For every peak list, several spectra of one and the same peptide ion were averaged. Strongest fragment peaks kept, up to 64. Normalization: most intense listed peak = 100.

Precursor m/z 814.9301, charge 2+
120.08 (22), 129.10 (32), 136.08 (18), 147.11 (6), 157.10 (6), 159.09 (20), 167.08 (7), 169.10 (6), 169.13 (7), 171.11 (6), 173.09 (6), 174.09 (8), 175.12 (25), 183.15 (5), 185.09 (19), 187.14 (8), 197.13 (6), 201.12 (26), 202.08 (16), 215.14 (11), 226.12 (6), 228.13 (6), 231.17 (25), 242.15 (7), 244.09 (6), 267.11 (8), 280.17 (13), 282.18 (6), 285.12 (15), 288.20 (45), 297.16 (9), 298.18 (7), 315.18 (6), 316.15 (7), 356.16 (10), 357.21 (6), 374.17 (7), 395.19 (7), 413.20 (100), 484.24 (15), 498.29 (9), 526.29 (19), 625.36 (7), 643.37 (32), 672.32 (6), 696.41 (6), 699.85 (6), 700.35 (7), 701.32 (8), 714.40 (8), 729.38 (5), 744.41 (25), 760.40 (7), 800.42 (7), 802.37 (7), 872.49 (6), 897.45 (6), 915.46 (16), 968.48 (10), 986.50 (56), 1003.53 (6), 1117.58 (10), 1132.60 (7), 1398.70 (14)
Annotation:
  231.17 y2 +LV
  643.37 y6
  714.40 y7 +A
  315.18 b2 +WK
  701.32 b6
  802.37 b7 +T
  915.46 b8 +L
  986.50 b9 +A
  1398.70 b13
  699.85 b13 2+
  625.36 y6-H2O
  897.45 b8-H2O
  968.48 b9-H2O
  280.17 internal-PSL-H2O
  282.18 internal-LAP
  298.18 internal-PSL
  316.15 internal-SLD
  357.21 internal-ATLA
  413.20 internal-PSLD
  526.29 internal-PSLDL
  159.09 imm. W
  700.35 b13 2+ isotope
Best hit: WKEGEATLAPSLDLV (0.90)
Intensity explained: 45%; Backbone bonds with an ion: 6 of 14; Source protein: Alkyl hydroperoxide reductase C (ahpC, P0AE08); Organism: Escherichia coli; Residues the ladder does not order: W1-K2, E3-A6, P10-D13, L14-V15

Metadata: The specimen is from Escherichia coli. The data were collected using HCD fragmentation.